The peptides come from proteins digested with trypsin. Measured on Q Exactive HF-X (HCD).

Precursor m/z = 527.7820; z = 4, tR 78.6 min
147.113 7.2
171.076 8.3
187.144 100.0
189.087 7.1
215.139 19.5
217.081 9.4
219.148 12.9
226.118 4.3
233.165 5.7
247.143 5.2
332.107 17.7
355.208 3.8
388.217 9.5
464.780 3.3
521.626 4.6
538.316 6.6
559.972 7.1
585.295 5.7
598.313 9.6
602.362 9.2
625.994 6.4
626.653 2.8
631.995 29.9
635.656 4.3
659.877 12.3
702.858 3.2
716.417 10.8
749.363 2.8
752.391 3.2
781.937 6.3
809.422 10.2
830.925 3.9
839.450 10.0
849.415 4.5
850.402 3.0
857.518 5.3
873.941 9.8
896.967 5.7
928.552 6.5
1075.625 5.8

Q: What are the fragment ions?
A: 187.144 -> a2; 631.995 -> y17+++; 215.139 -> b2; 332.107 -> internal TDD; 659.877 -> y12++; 716.417 -> y13++; 839.450 -> y15++; 598.313 -> y16+++; 388.217 -> y4; 217.081 -> internal TD; 602.362 -> y11++; 147.113 -> y1; 189.087 -> internal TD-CO; 559.972 -> y15+++; 538.316 -> y10++; 928.552 -> y9; 781.937 -> y14++; 1075.625 -> y10; 896.967 -> y16++; 857.518 -> y8; 521.626 -> y14+++; 464.780 -> y9++

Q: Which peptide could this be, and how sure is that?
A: TLTDDMLDKFASIRIPGSK
Probability correct: 0.99
Competing matches: none found

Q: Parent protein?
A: Protein diaphanous homolog 3 (DIAPH3, Q9NSV4), residues 66 to 84.